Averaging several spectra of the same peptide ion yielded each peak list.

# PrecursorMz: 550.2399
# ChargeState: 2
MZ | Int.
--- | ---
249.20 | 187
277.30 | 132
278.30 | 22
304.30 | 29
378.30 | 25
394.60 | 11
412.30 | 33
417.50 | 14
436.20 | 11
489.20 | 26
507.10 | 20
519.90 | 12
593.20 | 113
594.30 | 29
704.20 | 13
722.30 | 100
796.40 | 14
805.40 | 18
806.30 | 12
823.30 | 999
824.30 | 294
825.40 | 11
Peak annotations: y2 at 304.30 | y4 at 593.20 | y5 at 722.30 | y6 at 823.30 | y6^2 at 412.30 | b2 at 277.30 | b3 at 378.30 | b4 at 507.10 | b6 at 796.40 | b4-H2O at 489.20 | a2 at 249.20 | y4 M+1 at 594.30 | y6 M+1 at 824.30
Proposed peptide: YITEC(+57.02)EER
How sure: 99%
Species: Escherichia coli

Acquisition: The biological source of the sample is Escherichia coli. Ions fragmented via CID. Fragment tolerance: 0.5 m/z.